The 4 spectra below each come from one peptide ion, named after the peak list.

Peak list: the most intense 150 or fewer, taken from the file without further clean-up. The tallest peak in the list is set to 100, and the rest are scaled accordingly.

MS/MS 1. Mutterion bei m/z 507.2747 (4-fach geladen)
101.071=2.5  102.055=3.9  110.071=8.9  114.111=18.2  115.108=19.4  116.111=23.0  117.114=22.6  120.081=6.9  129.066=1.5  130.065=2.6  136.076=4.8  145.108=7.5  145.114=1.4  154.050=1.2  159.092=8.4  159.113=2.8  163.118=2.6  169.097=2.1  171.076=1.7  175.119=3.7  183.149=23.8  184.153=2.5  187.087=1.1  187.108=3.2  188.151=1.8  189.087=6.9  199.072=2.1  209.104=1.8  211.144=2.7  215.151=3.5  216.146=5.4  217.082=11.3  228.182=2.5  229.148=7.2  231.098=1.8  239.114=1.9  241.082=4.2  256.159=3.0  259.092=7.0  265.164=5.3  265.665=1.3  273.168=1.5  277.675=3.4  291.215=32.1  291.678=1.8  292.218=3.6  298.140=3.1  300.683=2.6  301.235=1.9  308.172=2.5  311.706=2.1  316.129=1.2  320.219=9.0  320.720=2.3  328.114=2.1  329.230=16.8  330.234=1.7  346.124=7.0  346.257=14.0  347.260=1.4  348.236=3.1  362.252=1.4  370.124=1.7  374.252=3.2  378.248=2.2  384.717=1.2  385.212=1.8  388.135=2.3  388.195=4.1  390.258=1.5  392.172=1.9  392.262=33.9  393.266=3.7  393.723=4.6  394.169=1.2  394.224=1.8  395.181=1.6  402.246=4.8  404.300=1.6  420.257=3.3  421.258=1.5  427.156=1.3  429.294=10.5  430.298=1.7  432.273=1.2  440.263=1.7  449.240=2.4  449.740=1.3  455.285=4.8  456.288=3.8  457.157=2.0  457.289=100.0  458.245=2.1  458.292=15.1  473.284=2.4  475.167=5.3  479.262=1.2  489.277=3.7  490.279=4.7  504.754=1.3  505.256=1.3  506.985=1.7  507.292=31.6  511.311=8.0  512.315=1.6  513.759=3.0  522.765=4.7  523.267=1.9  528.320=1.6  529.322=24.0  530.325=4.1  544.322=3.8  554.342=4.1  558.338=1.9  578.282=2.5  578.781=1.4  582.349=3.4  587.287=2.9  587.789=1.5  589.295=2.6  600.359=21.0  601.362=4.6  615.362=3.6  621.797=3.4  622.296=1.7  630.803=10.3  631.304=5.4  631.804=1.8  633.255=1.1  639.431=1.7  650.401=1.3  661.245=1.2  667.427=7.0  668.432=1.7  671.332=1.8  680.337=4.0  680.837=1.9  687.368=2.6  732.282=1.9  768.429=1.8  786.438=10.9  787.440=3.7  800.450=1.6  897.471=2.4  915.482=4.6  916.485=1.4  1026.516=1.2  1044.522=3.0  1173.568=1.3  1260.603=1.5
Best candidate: (itraq4)-ALQPIVSEEEWAHTK(itraq4) - 99%
Mass error: -3.8 ppm
Order not shown by the fragments: none
Peak assignments: 291.22 [y1] | 392.26 [y2] | 529.32 [y3] | 265.16 [y3++] | 600.36 [y4] | 300.68 [y4++] | 786.44 [y5] | 393.72 [y5++] | 915.48 [y6] | 458.25 [y6++] | 1044.52 [y7] | 522.77 [y7++] | 1173.57 [y8] | 587.29 [y8++] | 1260.60 [y9] | 630.80 [y9++] | 680.34 [y10++] | 216.15 [b1] | 329.23 [b2] | 457.29 [b3] | 554.34 [b4] | 667.43 [b5] | 374.25 [y2-H2O] | 511.31 [y3-H2O] | 256.16 [y3-H2O++] | 582.35 [y4-H2O] | 291.68 [y4-H2O++] | 768.43 [y5-H2O] | 384.72 [y5-H2O++] | 385.21 [y5-NH3++] | 897.47 [y6-H2O] | 449.24 [y6-H2O++] | 1026.52 [y7-H2O] | 513.76 [y7-H2O++] | 578.28 [y8-H2O++] | 621.80 [y9-H2O++] | 671.33 [y10-H2O++] | 440.26 [b3-NH3] | 650.40 [b5-NH3] | 188.15 [a1] | 301.24 [a2] | 429.29 [a3] | 639.43 [a5] | 159.11 [int. VS-CO] | 169.10 [int. VS-H2O] | 183.15 [int. PI-CO] | 187.11 [int. VS] | 189.09 [int. SE-CO] | 199.07 [int. SE-H2O] | 209.10 [int. AH] | 211.14 [int. PI] | 217.08 [int. SE] | 231.10 [int. EE-CO] | 239.11 [int. HT] | 241.08 [int. EE-H2O] | 259.09 [int. EE] | 316.13 [int. EW] | 328.11 [int. SEE-H2O] | 346.12 [int. SEE] | 370.12 [int. EEE-H2O] | 388.14 [int. EEE] | 395.18 [int. WAH] | 475.17 [int. SEEE] | 101.07 [immonium Q] | 102.06 [immonium E] | 110.07 [immonium H] | 159.09 [immonium W] | 145.11 [cleaved tag] | 114.11 [reporter] | 115.11 [reporter] | 116.11 [reporter] | 117.11 [reporter] | 184.15 [int. PI-CO M+1] | 265.67 [y3++ M+1] | 292.22 [y1 M+1] | 330.23 [b2 M+1] | 393.27 [y2 M+1] | 394.22 [y5++ M+1] | 430.30 [a3 M+1] | 449.74 [y6-H2O++ M+1] | 458.29 [b3 M+1] | 512.32 [y3-H2O M+1] | 523.27 [y7++ M+1] | 530.33 [y3 M+1] | 578.78 [y8-H2O++ M+1] | 587.79 [y8++ M+1] | 601.36 [y4 M+1] | 622.30 [y9-H2O++ M+1] | 631.30 [y9++ M+1] | 631.80 [y9++ M+2] | 668.43 [b5 M+1] | 680.84 [y10++ M+1] | 787.44 [y5 M+1] | 916.49 [y6 M+1]

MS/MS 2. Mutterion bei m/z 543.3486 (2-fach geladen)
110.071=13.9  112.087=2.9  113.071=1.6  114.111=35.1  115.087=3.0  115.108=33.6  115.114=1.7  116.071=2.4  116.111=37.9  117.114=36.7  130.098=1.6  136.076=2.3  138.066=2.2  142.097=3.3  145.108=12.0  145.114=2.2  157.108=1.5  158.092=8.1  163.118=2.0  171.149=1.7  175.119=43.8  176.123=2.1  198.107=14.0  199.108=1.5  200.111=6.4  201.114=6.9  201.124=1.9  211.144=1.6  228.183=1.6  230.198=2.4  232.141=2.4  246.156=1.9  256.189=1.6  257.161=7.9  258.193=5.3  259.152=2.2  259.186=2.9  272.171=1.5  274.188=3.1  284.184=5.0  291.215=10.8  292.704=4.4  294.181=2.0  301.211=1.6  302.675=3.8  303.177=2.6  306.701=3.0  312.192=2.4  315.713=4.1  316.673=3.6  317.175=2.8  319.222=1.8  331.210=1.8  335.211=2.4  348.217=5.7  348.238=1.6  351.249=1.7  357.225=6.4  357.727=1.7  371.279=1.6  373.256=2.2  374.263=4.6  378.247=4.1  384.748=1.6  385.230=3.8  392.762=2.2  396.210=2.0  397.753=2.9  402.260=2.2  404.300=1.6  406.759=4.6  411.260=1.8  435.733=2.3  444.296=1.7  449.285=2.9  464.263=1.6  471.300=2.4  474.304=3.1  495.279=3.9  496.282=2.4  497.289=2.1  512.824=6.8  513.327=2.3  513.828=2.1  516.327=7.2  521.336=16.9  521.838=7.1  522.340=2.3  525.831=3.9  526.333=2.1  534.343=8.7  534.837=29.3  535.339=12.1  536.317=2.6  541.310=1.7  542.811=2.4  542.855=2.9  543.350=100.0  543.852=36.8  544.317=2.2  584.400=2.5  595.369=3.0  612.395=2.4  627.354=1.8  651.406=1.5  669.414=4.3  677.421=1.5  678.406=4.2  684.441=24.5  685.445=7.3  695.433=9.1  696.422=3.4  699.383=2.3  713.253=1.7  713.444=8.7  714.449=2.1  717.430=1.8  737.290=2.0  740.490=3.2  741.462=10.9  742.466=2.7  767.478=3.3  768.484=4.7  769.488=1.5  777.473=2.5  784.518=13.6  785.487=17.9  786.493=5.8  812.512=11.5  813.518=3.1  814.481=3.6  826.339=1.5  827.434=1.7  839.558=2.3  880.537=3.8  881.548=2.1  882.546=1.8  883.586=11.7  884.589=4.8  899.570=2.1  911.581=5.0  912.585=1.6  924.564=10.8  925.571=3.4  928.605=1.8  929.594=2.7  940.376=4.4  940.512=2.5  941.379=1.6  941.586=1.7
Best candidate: (itraq4)-RTPITVVR - 99%
Mass error: -1.1 ppm
Order not shown by the fragments: P3-I4
Peak assignments: 175.12 [y1] | 274.19 [y2] | 373.26 [y3] | 474.30 [y4] | 684.44 [y6] | 785.49 [y7] | 301.21 [b1] | 402.26 [b2] | 612.40 [b4] | 306.70 [b4++] | 713.44 [b5] | 357.23 [b5++] | 812.51 [b6] | 406.76 [b6++] | 911.58 [b7] | 157.11 [y1-H2O] | 158.09 [y1-NH3] | 257.16 [y2-NH3] | 767.48 [y7-H2O] | 385.23 [b2-NH3] | 595.37 [b4-NH3] | 695.43 [b5-H2O] | 696.42 [b5-NH3] | 348.22 [b5-H2O++] | 397.75 [b6-H2O++] | 374.26 [a2] | 584.40 [a4] | 685.45 [a5] | 784.52 [a6] | 883.59 [a7] | 534.34 [p-H2O++] | 534.84 [p-NH3++] | 543.35 [p++] | 199.11 [int. TP] | 201.12 [int. TV] | 211.14 [int. PI] | 294.18 [int. TPI-H2O] | 312.19 [int. TPI] | 411.26 [int. PITV] | 112.09 [immonium R-NH3] | 145.11 [cleaved tag] | 114.11 [reporter] | 115.11 [reporter] | 115.11 [reporter] | 116.11 [reporter] | 117.11 [reporter] | 176.12 [y1 M+1] | 357.73 [b5++ M+1] | 535.34 [p-NH3++ M+1] | 543.85 [p++ M+1] | 714.45 [b5 M+1] | 786.49 [y7 M+1] | 813.52 [b6 M+1] | 884.59 [a7 M+1] | 912.59 [b7 M+1]

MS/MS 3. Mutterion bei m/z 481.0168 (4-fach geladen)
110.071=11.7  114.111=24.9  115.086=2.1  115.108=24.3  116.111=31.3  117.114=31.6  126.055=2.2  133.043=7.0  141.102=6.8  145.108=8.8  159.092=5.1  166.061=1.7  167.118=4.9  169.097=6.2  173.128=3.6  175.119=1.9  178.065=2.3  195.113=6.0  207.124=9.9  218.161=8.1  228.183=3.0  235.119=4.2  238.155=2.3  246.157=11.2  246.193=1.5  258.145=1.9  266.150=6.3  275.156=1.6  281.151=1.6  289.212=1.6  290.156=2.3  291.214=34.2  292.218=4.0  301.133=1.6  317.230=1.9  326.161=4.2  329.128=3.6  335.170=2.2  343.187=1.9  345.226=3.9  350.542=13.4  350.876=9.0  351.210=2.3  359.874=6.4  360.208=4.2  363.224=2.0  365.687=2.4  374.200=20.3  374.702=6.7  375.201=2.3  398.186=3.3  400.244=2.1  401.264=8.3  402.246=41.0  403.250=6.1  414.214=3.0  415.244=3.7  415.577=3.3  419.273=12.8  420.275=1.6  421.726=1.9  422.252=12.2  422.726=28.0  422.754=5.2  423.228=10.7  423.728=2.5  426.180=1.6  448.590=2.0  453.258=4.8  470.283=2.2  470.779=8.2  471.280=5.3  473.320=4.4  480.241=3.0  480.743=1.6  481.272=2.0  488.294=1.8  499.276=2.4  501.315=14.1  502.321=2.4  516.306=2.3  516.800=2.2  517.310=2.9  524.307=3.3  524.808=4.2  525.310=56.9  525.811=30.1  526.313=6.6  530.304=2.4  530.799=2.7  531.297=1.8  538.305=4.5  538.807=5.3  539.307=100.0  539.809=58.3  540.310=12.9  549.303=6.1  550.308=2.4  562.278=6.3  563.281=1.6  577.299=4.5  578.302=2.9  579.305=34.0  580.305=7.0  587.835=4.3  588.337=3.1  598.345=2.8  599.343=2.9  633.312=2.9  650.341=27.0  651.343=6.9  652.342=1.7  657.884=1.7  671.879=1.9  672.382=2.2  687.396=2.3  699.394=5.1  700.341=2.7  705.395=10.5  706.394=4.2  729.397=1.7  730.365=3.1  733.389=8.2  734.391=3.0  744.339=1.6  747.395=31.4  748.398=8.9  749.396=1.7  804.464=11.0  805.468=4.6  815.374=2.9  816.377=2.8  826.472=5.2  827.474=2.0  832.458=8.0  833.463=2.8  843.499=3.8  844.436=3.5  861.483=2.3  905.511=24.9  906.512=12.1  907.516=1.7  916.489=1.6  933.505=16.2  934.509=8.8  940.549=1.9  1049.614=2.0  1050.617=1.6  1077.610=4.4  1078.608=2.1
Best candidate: (itraq4)-TVGVWRPHPPAC(cam)QK(itraq4) - 99%
Mass error: -0.8 ppm
Order not shown by the fragments: none
Peak assignments: 291.21 [y1] | 419.27 [y2] | 579.31 [y3] | 290.16 [y3++] | 650.34 [y4] | 747.40 [y5] | 374.20 [y5++] | 422.73 [y6++] | 246.16 [b1] | 345.23 [b2] | 402.25 [b3] | 501.32 [b4] | 687.40 [b5] | 843.50 [b6] | 422.25 [b6++] | 940.55 [b7] | 470.78 [b7++] | 1077.61 [b8] | 539.31 [b8++] | 359.87 [b8+++] | 587.84 [b9++] | 671.88 [b11++] | 401.26 [y2-H2O] | 562.28 [y3-NH3] | 633.31 [y4-NH3] | 730.37 [y5-NH3] | 365.69 [y5-NH3++] | 414.21 [y6-NH3++] | 826.47 [b6-NH3] | 530.30 [b8-H2O++] | 530.80 [b8-NH3++] | 218.16 [a1] | 317.23 [a2] | 473.32 [a4] | 1049.61 [a8] | 141.10 [int. PA-CO] | 167.12 [int. PP-CO] | 169.10 [int. PA] | 195.11 [int. PP] | 207.12 [int. PH-CO] | 235.12 [int. PH] | 266.15 [int. PPA] | 329.13 [int. PAC(cam)] | 343.19 [int. WR] | 426.18 [int. PPAC(cam)] | 499.28 [int. GVWR] | 577.30 [int. WRPH] | 110.07 [immonium H] | 133.04 [immonium C(cam)] | 159.09 [immonium W] | 145.11 [cleaved tag] | 114.11 [reporter] | 115.11 [reporter] | 116.11 [reporter] | 117.11 [reporter] | 292.22 [y1 M+1] | 360.21 [b8+++ M+1] | 374.70 [y5++ M+1] | 375.20 [y5++ M+2] | 403.25 [b3 M+1] | 420.28 [y2 M+1] | 422.75 [b6++ M+1] | 423.23 [y6++ M+1] | 423.73 [y6++ M+2] | 471.28 [b7++ M+1] | 502.32 [b4 M+1] | 531.30 [b8-NH3++ M+1] | 539.81 [b8++ M+1] | 540.31 [b8++ M+2] | 563.28 [y3-NH3 M+1] | 578.30 [int. WRPH M+1] | 580.31 [y3 M+1] | 588.34 [b9++ M+1] | 651.34 [y4 M+1] | 652.34 [y4 M+2] | 672.38 [b11++ M+1] | 748.40 [y5 M+1] | 749.40 [y5 M+2] | 827.47 [b6-NH3 M+1] | 1050.62 [a8 M+1] | 1078.61 [b8 M+1]

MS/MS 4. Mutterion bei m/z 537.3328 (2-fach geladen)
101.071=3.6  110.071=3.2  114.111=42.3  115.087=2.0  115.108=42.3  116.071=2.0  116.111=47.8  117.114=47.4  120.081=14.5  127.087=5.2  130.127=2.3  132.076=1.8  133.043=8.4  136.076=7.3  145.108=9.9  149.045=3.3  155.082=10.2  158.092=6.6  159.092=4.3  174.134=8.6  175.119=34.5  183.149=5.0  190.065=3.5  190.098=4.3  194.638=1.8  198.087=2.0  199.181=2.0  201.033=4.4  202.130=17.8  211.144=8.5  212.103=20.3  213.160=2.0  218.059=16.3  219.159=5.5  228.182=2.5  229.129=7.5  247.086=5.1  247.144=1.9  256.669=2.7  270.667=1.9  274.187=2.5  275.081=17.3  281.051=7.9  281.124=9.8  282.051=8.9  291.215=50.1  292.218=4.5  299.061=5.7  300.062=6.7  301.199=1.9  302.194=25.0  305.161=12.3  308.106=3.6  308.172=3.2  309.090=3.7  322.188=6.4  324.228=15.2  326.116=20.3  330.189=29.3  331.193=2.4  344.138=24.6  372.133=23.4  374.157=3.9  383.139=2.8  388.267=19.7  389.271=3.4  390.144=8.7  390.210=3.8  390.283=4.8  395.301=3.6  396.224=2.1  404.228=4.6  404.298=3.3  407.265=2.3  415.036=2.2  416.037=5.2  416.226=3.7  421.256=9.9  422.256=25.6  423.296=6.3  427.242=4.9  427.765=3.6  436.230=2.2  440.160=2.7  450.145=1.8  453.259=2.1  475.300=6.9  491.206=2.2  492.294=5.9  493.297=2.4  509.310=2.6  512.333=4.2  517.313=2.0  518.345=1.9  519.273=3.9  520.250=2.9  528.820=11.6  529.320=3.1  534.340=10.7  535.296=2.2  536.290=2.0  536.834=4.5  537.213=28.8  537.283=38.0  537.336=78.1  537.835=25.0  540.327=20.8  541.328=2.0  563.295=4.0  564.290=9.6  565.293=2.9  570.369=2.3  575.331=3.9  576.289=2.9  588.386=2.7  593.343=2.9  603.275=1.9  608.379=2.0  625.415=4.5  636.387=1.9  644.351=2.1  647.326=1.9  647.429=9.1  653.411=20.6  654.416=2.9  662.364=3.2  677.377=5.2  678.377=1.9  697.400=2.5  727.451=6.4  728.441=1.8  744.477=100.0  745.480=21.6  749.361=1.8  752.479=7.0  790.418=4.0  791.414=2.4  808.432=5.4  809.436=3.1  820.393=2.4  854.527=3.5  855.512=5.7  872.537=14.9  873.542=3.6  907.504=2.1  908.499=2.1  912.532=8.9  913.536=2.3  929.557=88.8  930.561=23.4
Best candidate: (itraq4)-GQPLLVFR - 99%
Mass error: -0.4 ppm
Order not shown by the fragments: none
Peak assignments: 175.12 [y1] | 322.19 [y2] | 421.26 [y3] | 534.34 [y4] | 647.43 [y5] | 744.48 [y6] | 872.54 [y7] | 202.13 [b1] | 330.19 [b2] | 427.24 [b3] | 540.33 [b4] | 653.41 [b5] | 752.48 [b6] | 158.09 [y1-NH3] | 305.16 [y2-NH3] | 404.23 [y3-NH3] | 517.31 [y4-NH3] | 727.45 [y6-NH3] | 855.51 [y7-NH3] | 636.39 [b5-NH3] | 174.13 [a1] | 302.19 [a2] | 512.33 [a4] | 625.42 [a5] | 528.82 [p-NH3++] | 537.34 [p++] | 324.23 [int. PLL] | 423.30 [int. PLLV] | 570.37 [int. PLLVF] | 101.07 [immonium Q] | 120.08 [immonium F] | 145.11 [cleaved tag] | 114.11 [reporter] | 115.11 [reporter] | 116.11 [reporter] | 117.11 [reporter] | 331.19 [b2 M+1] | 529.32 [p-NH3++ M+1] | 537.84 [p++ M+1] | 541.33 [b4 M+1] | 654.42 [b5 M+1] | 745.48 [y6 M+1] | 873.54 [y7 M+1]

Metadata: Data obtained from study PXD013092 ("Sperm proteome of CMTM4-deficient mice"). The origin of the sample is Mus musculus. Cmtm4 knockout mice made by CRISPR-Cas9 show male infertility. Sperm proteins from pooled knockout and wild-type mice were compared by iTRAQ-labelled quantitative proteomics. Conditions of this sample: material: sperm; itraq mix: Cmtm4 knockout and wild type. Enzyme used for proteolysis: trypsin. Measured on Q Exactive.